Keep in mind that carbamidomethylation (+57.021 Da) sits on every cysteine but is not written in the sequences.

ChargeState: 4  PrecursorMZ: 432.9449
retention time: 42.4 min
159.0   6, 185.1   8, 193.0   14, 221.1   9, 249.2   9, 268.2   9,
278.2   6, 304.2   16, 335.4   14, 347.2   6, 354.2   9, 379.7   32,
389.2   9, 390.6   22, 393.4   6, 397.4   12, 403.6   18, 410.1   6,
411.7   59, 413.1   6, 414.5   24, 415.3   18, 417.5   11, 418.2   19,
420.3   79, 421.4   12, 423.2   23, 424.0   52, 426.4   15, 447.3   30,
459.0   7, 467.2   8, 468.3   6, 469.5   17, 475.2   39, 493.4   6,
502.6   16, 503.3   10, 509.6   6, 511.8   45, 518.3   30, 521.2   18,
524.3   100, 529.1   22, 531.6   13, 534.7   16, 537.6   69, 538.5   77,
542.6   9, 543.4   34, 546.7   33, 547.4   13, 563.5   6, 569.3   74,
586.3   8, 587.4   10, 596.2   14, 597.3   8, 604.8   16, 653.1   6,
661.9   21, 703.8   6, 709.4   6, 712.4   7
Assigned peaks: 304.2 -> y(2) +ER, 347.2 -> y(5)(2+) +HHD, 447.3 -> y(7)(2+) +LS, 511.8 -> y(8)(2+) +E, 569.3 -> y(9)(2+) +D, 604.8 -> y(10)(2+) +A, 661.9 -> y(11)(2+) +N, 712.4 -> y(12)(2+) +T, 524.3 -> y(13)(3+) +F, 543.4 -> y(14)(3+) +G, 159.0 -> b(2) +TG, 521.2 -> b(5) +FTN, 354.2 -> b(7)(2+) +AD, 475.2 -> b(9)(2+) +EL, 587.4 -> b(11)(2+) +SH, 389.2 -> b(4)-18, 278.2 -> a(3)
Interpretation: TGFTNADELSHHDER 0.99
Formula: C71H105N23O28
Protein: Amidohydrolase family protein (NWMN_2479, A0A0H3KJ04)
Observed mass: 1727.750 Da

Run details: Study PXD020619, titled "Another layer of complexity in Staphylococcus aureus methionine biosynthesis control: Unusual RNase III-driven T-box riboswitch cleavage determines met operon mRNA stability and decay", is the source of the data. Material from Staphylococcus aureus subsp. aureus str. Newman was analysed. Proteins were proteolysed with trypsin. Peptide fragmentation: CID. Fragment m/z values are accurate only to about 0.5.